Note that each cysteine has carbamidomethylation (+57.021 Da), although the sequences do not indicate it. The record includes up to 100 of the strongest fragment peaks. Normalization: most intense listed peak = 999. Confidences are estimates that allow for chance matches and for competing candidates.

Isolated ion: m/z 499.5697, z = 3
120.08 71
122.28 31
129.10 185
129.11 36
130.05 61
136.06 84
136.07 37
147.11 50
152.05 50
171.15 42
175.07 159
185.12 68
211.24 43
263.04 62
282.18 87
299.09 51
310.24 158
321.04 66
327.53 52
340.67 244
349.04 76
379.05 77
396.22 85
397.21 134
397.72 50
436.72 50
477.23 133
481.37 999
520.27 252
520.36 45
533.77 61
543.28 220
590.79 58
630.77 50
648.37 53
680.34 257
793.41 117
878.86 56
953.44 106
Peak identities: 680.34 y5, 340.67 y5²⁺, 543.28 y4, 175.07 a2, 397.21 y6²⁺, 477.23 y7²⁺, 793.41 y6, 953.44 y7, 282.18 y2, 396.22 y3, 120.08 imm. F, 185.12 y1, 533.77 y8²⁺, 590.79 y9²⁺, 299.09 b3-H2O
Top candidate: DSNNLCLHFNPR(+10.01)
Certainty: 99%
Alternatives: -
Chemical formula: C56[13C]6H95N17[15N]4O20S
Precursor error: +0.5 ppm
Bond coverage: 9 of 11
Order taken from the database: D1-N3

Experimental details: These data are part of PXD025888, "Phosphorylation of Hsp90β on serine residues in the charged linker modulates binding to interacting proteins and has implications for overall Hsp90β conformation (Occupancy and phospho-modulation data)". Species of origin: Homo sapiens. MS instrument: Orbitrap Fusion.